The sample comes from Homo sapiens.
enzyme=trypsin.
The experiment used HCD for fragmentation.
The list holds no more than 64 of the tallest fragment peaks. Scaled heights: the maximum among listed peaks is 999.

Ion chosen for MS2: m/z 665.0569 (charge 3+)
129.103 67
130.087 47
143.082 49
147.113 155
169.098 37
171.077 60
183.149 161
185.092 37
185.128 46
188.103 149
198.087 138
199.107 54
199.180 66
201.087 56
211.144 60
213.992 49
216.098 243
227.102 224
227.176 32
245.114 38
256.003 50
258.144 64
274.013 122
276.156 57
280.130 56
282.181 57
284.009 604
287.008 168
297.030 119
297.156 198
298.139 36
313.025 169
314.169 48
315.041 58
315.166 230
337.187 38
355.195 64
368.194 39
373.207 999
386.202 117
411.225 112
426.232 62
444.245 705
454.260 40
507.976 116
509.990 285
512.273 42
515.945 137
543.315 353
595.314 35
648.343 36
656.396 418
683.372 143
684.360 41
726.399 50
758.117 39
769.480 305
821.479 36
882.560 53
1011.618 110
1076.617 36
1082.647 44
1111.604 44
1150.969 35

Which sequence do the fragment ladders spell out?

Neutral precursor mass: 1992.149 Da, from m/z 665.0569 at charge 3+.

We read the y series from the C-terminus, starting from water plus a proton (19.018):
y1 147.113: +128.095 = K
y2 276.156: +129.043 = E
y3 373.207: +97.051 = P
y4 444.245: +71.038 = A
y5 543.315: +99.070 = V
y6 656.396: +113.081 = L/I
y7 769.480: +113.084 = L/I
y8 882.560: +113.080 = L/I
y9 1011.618: +129.058 = E
y10 1082.647: +71.029 = A
MH+ - last y ion: 910.51 = a gap (residues unknown)

b series from the N-terminal end, starting value H+ (1.007):
b2 216.098: +215.091 = a mass that would fit N + T, or Q + S
b3 315.166: +99.068 = V
b4 386.202: +71.036 = A
b(n) 1111.604: +725.402 = a gap (residues unknown)

From b 386.202, y 1082.647 and the neutral mass: 525.31 = a gap (residues unknown)

What the steps support is [gap 215.091]VA[gap 525.31]AELLLVAPEK; they leave the rest open. L stands for leucine or isoleucine, which have the same mass.

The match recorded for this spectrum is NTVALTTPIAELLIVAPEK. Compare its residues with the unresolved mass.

215.091: NT, 215.091 by calculation
525.31: LTTPI, 525.316 by calculation
Calculated mass 1992.151 Da; observed 1992.149 Da.

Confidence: almost certain
Annotation:
* 373.207 = y3
* 444.245 = y4
* 656.396 = y6
* 543.315 = y5
* 769.480 = y7
* 216.098 = b2
* 315.166 = b3
* 227.102 = int. PE
* 297.156 = b3-H2O
* 183.149 = int. PI-CO
* 147.113 = y1
* 188.103 = a2
* 683.372 = b7-H2O
* 198.087 = b2-H2O
* 386.202 = b4
* 411.225 = int. PIAE
* 1011.618 = y9
* 129.103 = y1-H2O
* 199.180 = int. LL-CO
* 355.195 = y3-H2O
* 258.144 = y2-H2O
* 426.232 = y4-H2O
* 211.144 = int. PI
* 282.181 = int. PIA
* 276.156 = y2
* 201.087 = int. AE
* 199.107 = int. TP
* 882.560 = y8
* 314.169 = int. IAE
* 130.087 = y1-NH3
* 185.128 = int. AL
* 1082.647 = y10
* 1111.604 = b11
* 684.360 = b7-NH3
* 368.194 = b4-H2O
* 169.098 = int. AP
* 298.139 = b3-NH3
* 227.176 = int. LL